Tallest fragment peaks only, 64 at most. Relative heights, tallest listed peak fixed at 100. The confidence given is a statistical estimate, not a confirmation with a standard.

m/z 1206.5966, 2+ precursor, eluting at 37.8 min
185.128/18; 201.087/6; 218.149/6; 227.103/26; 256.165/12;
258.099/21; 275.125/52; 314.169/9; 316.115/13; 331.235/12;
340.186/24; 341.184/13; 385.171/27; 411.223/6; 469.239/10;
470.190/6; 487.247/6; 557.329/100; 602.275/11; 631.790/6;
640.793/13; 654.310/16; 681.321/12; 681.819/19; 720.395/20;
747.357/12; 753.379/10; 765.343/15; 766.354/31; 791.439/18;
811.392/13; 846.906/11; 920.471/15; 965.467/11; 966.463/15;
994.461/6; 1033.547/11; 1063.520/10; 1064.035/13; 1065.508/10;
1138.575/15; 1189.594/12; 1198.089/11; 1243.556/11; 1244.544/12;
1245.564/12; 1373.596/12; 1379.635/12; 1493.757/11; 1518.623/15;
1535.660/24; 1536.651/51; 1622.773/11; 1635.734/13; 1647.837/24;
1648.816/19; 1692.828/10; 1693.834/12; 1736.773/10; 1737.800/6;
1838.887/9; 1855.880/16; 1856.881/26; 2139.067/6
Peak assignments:
mz,ion
201.09,y2-NH3+
275.13,b2+
314.17,y3-NH3+
340.19,internal PEL
385.17,b3-H2O+
411.22,internal PELA
631.79,b11-H2O++
640.79,b11++
681.32,b12-H2O++
681.82,b12-NH3++
766.35,b6+
811.39,b14++
846.91,b15++
994.46,b8+
1198.09,prec-NH3++
1379.64,b12+
1692.83,b15+
1693.83,b15+ iso1
1855.88,b16+
1856.88,b16+ iso1
Interpretation: HHQTYVNNANTVLEAYPELAQ
Confidence: 0.75
Neutral mass: 2411.179 Da

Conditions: enzyme=trypsin. Instrument: Q Exactive HF; fragmentation: HCD.